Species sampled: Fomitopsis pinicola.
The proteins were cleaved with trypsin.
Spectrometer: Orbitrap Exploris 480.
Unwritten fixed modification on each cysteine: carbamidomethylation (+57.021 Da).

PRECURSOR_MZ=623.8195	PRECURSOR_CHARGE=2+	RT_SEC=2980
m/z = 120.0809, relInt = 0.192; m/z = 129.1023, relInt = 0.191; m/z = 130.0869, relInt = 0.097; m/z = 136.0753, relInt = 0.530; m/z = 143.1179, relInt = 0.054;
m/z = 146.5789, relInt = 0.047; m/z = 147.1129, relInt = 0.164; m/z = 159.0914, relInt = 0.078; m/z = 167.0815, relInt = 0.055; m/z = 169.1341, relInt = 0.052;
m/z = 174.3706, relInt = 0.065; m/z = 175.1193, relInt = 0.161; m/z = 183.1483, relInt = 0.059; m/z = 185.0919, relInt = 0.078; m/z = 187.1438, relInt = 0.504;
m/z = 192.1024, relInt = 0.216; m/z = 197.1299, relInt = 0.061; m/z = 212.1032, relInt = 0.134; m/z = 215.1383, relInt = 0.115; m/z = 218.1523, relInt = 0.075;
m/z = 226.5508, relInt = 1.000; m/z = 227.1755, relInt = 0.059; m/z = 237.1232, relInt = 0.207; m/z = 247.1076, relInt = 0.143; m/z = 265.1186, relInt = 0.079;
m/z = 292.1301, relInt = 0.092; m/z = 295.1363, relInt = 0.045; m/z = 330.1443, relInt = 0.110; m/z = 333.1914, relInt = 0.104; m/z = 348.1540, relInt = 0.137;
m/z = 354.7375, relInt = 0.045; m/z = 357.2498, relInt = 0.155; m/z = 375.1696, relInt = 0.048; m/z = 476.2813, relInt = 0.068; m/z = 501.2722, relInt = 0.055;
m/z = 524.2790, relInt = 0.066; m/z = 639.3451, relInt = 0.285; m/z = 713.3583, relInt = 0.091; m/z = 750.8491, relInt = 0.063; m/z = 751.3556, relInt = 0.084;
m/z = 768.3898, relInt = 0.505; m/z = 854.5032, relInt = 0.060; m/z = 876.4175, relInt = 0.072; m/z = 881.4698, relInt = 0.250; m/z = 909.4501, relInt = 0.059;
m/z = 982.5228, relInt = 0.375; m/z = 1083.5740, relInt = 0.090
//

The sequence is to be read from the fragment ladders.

Precursor neutral mass is 1245.624 Da (m/z 623.8195, charge state 2+).

y series, read from the C-terminus, starting from water plus a proton (19.018):
y1 175.1193: +156.1015 = R
y? 476.2813: +301.1620 = residues not identified by this step
y? 639.3451: +163.0638 = Y
y? 768.3898: +129.0447 = E
y? 881.4698: +113.0800 = L/I
y? 982.5228: +101.0530 = T
y? 1083.5740: +101.0512 = T
The last y ion falls 163.06 short of MH+, which corresponds to Y

Together the steps give YTTLEY{301.1620}R, with each open stretch written as its mass. Any L could be I.

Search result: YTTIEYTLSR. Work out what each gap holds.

301.1620: TLS, 301.164 by calculation
Peptide mass: 1245.624 Da (calculated).

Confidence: confident, 99%
Peaks accounted for:
136.0753  Y immonium
175.1193  y1
187.1438  int. TI-CO
197.1299  int. TI-H2O
215.1383  int. TI
237.1232  a2
247.1076  b2-H2O
265.1186  b2
348.1540  b3-H2O
476.2813  y4
639.3451  y5
751.3556  y6-NH3
768.3898  y6
881.4698  y7
982.5228  y8
1083.5740  y9